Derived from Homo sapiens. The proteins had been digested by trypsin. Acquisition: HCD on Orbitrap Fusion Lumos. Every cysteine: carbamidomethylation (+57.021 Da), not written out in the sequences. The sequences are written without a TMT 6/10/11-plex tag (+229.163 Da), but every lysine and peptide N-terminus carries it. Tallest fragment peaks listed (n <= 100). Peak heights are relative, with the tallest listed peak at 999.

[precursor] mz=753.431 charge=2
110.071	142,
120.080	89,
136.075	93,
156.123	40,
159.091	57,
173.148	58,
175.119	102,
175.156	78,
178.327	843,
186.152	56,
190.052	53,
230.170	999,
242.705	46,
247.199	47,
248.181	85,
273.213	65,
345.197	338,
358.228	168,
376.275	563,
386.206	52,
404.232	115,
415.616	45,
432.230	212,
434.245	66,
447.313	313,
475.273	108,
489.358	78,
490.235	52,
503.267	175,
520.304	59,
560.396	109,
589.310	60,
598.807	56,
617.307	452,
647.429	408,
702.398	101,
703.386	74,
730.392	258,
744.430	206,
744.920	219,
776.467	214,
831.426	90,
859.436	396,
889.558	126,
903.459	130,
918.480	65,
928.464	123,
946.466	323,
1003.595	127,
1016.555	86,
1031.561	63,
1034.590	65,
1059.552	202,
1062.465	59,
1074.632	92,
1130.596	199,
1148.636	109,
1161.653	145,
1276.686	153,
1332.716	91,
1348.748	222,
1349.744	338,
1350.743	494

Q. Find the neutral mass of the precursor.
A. Evaluating 2 × (m/z − 1.00728) gives 1504.847 Da.

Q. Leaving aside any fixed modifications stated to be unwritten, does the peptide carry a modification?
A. None.

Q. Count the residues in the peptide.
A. Its length is 10 residues.

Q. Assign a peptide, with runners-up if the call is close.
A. DSANLESLAK, probability 99%

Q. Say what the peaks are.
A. 376.28 (y1); 447.31 (y2); 560.40 (y3); 647.43 (y4); 776.47 (y5); 889.56 (y6); 1003.60 (y7); 1074.63 (y8); 1161.65 (y9); 345.20 (b1); 432.23 (b2); 503.27 (b3); 617.31 (b4); 730.39 (b5); 859.44 (b6); 946.47 (b7); 1059.55 (b8); 1130.60 (b9); 928.46 (b7-H2O); 404.23 (a2); 475.27 (a3); 589.31 (a4); 702.40 (a5); 1031.56 (a8); 744.43 (precursor-H2O²⁺); 744.92 (precursor-NH3²⁺); 230.17 (whole tag)

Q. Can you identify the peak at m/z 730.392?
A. You are looking at b5 at m/z 730.392, which corresponds to the first 5 residues (DSANL), charge 1+.

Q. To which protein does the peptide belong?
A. Dual specificity protein phosphatase 9 (DUSP9, Q99956), residues 218 to 227.